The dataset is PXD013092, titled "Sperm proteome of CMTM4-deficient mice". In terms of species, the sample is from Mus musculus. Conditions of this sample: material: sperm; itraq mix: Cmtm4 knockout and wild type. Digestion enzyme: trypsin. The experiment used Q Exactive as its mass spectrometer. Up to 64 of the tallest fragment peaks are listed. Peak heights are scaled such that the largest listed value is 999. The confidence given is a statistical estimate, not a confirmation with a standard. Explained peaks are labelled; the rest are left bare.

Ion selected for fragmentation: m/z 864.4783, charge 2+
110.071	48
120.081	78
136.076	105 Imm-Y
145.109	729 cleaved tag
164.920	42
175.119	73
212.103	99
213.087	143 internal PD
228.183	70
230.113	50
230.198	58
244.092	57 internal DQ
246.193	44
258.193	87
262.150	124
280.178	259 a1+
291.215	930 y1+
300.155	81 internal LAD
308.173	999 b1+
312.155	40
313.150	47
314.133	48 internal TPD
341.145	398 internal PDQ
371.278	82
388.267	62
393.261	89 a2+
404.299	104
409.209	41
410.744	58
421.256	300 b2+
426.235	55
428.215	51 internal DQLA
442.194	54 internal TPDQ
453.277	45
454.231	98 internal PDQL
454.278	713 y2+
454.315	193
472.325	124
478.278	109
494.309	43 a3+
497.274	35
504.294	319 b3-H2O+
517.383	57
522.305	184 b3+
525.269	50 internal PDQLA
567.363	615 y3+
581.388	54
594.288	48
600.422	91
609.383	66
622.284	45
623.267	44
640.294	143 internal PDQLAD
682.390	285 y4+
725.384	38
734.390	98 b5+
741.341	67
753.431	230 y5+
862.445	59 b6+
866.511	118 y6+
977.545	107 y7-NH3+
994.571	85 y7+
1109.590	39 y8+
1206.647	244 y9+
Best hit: (+144.10)-YITPDQLADLYK(+144.10)
Match confidence: confident, 99%
Mods: an iTRAQ 4-plex tag on the N-terminus and an iTRAQ 4-plex tag on K12
Molecular formula: C75[13C]6H126N16[15N]2O23
Error: +2.0 ppm
Bonds covered: 11 of 11
Source protein: Alpha-enolase (Eno1, P17182)
Location: 270-281
Precursor neutral mass: 1726.942 Da
Order not fixed by the main ion series: none